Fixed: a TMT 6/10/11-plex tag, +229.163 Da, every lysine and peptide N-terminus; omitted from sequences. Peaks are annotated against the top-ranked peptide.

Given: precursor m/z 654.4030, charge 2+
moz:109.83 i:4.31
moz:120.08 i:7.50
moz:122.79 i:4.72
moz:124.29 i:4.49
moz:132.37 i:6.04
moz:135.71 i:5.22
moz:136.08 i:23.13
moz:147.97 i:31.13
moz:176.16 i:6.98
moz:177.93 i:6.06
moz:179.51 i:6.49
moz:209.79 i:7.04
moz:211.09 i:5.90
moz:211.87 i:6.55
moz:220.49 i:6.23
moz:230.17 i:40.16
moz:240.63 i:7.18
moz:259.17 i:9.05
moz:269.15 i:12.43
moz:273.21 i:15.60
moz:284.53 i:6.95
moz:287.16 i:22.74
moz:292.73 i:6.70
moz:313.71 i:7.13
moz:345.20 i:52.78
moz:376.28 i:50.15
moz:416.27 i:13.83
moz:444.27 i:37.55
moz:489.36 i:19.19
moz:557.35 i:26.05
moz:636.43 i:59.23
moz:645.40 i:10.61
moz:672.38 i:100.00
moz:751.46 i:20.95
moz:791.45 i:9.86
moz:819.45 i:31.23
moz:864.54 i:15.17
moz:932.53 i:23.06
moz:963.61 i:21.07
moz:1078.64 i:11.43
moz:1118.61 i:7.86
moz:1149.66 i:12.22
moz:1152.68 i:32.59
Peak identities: 120.08: F immonium, 230.17: intact tag, 345.20: b1, 376.28: y1, 416.27: a2, 444.27: b2, 489.36: y2, 557.35: b3, 636.43: y3, 645.40: precursor-H2O++, 672.38: b4, 751.46: y4, 791.45: a5, 819.45: b5, 864.54: y5, 932.53: b6, 963.61: y6
Likeliest peptide: DVLDFIK
Certainty: 99%
Mods: only the fixed ones | Theoretical neutral mass: 1306.7902 Da | Precursor error: +0.9 ppm | Cleavages seen: 6 of 6 | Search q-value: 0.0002 | From protein: Zinc finger ZZ-type and EF-hand domain containing 1 (ZZEF1, A0A8C0NH01) | Residues: 1560-1566 | Protein's organism: Canis lupus | Observed mass: 1306.791 Da | Stretches of unproven order: none

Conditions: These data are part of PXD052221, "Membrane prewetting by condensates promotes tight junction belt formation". The sample was obtained from Canis lupus familiaris. Recorded for this sample: strain: MDCK-II. Proteolytic enzyme: trypsin. Run on Orbitrap Fusion Lumos.